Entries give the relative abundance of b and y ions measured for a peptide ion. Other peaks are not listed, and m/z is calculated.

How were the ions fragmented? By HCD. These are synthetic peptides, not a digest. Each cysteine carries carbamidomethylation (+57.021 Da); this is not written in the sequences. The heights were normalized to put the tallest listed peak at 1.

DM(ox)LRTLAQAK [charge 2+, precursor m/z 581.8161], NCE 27
147.113(0.530) "y1"
218.150(0.710) "y2"
263.070(0.120) "b2"
346.208(0.130) "y3"
373.697(0.030) "b6++"
376.154(0.010) "b3"
409.215(0.130) "b7++"
417.246(0.140) "y4"
450.785(0.060) "y8++"
473.245(0.300) "b8++"
508.763(0.130) "b9++"
524.303(1.000) "y9++"
530.330(0.030) "y5"
532.255(0.030) "b4"
631.377(0.080) "y6"
633.302(0.030) "b5"
746.387(0.160) "b6"
787.478(0.030) "y7"
817.424(0.350) "b7"
900.562(0.020) "y8"
945.482(0.450) "b8"
1016.519(0.410) "b9"

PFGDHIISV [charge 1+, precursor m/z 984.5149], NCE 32
245.128(0.020) "b2"
302.150(0.020) "b3"
417.177(0.170) "b4"
554.236(1.000) "b5"
568.345(0.060) "y5"
667.320(0.890) "b6"
780.404(0.320) "b7"
867.436(0.090) "b8"
887.462(0.020) "y8"

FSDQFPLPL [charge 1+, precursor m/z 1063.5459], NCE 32
229.155(1.000) "y2"
235.108(0.050) "b2"
342.239(0.030) "y3"
350.135(0.050) "b3"
439.292(0.100) "y4"
478.193(0.210) "b4"
586.360(0.030) "y5"
625.262(0.140) "b5"
722.314(0.050) "b6"
835.398(0.040) "b7"

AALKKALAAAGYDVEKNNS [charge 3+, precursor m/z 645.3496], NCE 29
106.050(0.120) "y1"
143.081(0.640) "b2"
220.093(0.100) "y2"
256.166(0.240) "b3"
334.136(0.120) "y3"
345.674(0.030) "y6++"
348.742(0.150) "b7++"
384.261(0.410) "b4"
419.779(0.260) "b9++"
455.298(0.410) "b10++"
462.231(0.530) "y4"
483.808(0.240) "b11++"
484.720(0.080) "y8++"
512.355(0.190) "b5"
548.749(0.030) "y10++"
565.340(0.170) "b12++"
583.393(0.390) "b6"
591.273(0.670) "y5"
622.854(1.000) "b13++"
672.388(0.140) "b14++"
690.342(0.500) "y6"
696.477(0.530) "b7"
736.909(0.140) "b15++"
767.514(0.610) "b8"
775.894(0.030) "y15++"
800.956(0.100) "b16++"
805.369(0.850) "y7"
838.551(0.370) "b9"
839.942(0.050) "y16++"
857.978(0.130) "b17++"
896.484(0.060) "y17++"
909.588(0.220) "b10"
914.999(0.080) "b18++"
966.609(0.250) "b11"
968.432(0.230) "y8"
1025.453(0.520) "y9"
1096.491(0.180) "y10"
1129.673(0.030) "b12"
1167.528(0.060) "y11"
1244.700(0.040) "b13"

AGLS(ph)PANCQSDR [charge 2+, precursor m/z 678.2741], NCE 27
129.066(0.010) "b2"
175.119(0.120) "y1"
242.150(0.040) "b3"
290.146(0.050) "y2"
377.178(0.140) "y3"
409.148(0.130) "b4"
474.204(0.250) "y8++"
505.237(0.100) "y4"
557.703(0.080) "y9++"
577.238(0.020) "b6"
614.245(0.040) "y10++"
642.756(0.050) "y11++"
665.267(0.280) "y5"
691.281(0.030) "b7"
779.310(0.410) "y6"
850.347(0.240) "y7"
947.400(1.000) "y8"
1114.398(0.100) "y9"
1181.429(0.010) "b11"

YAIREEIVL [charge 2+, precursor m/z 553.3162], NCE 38
132.102(0.130) "y1"
231.170(0.080) "y2"
235.108(0.030) "b2"
381.693(0.020) "b6++"
504.293(0.030) "b4"
633.336(0.040) "b5"
758.441(0.020) "y6"
762.378(1.000) "b6"
871.525(0.040) "y7"
875.462(0.390) "b7"
942.562(0.020) "y8"
974.531(0.060) "b8"

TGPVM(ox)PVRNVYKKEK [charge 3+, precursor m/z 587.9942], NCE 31
147.113(0.209) "y1"
159.076(0.256) "b2"
256.129(0.093) "b3"
276.155(0.140) "y2"
404.250(0.070) "y3"
502.233(0.070) "b5"
630.875(0.907) "y10++"
704.392(0.698) "y11++"
753.927(0.535) "y12++"
802.453(1.000) "y13++"
830.964(0.233) "y14++"

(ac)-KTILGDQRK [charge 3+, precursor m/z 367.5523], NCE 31
147.113(0.030) "y1"
171.113(0.350) "b1"
216.140(0.160) "y3++"
272.160(0.090) "b2"
273.653(0.050) "y4++"
302.164(0.180) "y5++"
303.214(0.050) "y2"
358.706(0.570) "y6++"
385.245(0.210) "b3"
415.248(0.150) "y7++"
431.272(0.710) "y3"
465.772(0.250) "y8++"
546.299(0.140) "y4"
603.321(0.900) "y5"
670.377(0.010) "b6"
716.405(1.000) "y6"
829.489(0.030) "y7"

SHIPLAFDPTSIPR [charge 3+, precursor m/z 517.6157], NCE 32
175.119(0.040) "y1"
225.098(0.580) "b2"
272.172(0.180) "y2"
310.182(0.030) "b6++"
335.698(0.780) "y6++"
338.182(0.930) "b3"
385.256(0.090) "y3"
393.211(0.030) "y7++"
435.235(0.060) "b4"
472.288(0.520) "y4"
548.319(0.210) "b5"
573.336(0.510) "y5"
619.356(0.460) "b6"
670.388(1.000) "y6"
766.425(0.060) "b7"
785.415(0.110) "y7"
881.452(0.110) "b8"
932.484(0.020) "y8"

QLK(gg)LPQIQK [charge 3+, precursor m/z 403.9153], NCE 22
147.113(0.090) "y1"
242.150(0.080) "b2"
242.648(0.020) "b3++"
275.171(0.060) "y2"
299.190(0.050) "b4++"
307.187(0.790) "y5++"
347.716(0.030) "b5++"
363.729(0.030) "y6++"
388.255(0.260) "y3"
411.745(0.020) "b6++"
484.288(0.050) "b3"
484.798(0.090) "y7++"
516.314(0.180) "y4"
532.317(0.010) "b8++"
541.340(0.040) "y8++"
597.372(0.090) "b4"
613.367(1.000) "y5"
726.451(0.040) "y6"